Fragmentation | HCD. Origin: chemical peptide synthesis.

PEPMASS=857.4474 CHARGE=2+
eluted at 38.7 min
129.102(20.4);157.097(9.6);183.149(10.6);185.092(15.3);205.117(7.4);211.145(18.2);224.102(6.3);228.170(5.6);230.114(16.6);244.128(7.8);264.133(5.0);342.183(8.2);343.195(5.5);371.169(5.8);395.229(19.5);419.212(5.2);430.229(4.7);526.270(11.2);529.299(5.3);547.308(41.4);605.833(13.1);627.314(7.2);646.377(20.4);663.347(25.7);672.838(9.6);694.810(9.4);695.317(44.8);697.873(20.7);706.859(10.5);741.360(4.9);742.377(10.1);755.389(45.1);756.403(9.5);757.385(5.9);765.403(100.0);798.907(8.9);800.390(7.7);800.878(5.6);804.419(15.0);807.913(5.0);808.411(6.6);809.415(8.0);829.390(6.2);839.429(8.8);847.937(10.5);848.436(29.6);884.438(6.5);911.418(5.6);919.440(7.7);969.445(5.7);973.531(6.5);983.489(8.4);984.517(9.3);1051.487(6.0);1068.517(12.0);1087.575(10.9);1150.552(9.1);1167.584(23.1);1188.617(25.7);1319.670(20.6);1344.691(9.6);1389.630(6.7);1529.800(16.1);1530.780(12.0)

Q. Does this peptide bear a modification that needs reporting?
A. No.

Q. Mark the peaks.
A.
  205.117 y2 +SV
  419.212 y4 +VD
  547.308 y5 +K
  646.377 y6 +V
  973.531 y9 +NNV
  1087.575 y10 +N
  1188.617 y11 +T
  1319.670 y12 +M
  1529.800 y14 +PL
  765.403 y14++
  185.092 b2 +PS
  395.229 b4 +PL
  526.270 b5 +M
  627.314 b6 +T
  741.360 b7 +N
  969.445 b9 +NN
  1068.517 b10 +V
  1167.584 b11 +V
  697.873 b13++ +KV
  755.389 b14++ +D
  798.907 b15++ +S
  529.299 y5-H2O
  756.403 y14-H2O++
  264.133 b3-H2O
  1051.487 b10-NH3
  1150.552 b11-NH3
  157.097 a2
  848.436 prec-H2O++
  183.149 internal PL-CO
  211.145 internal PL
  228.170 internal VK
  342.183 internal PLM
  343.195 internal KVD
  430.229 internal KVDS

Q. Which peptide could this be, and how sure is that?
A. PSPLMTNNNVVKVDSV 0.99

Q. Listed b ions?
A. b2, b4, b5, b6, b7, b9, b10, b11, b13, b14 and b15.

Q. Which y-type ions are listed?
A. y2, y4, y5, y6, y9, y10, y11, y12 and y14.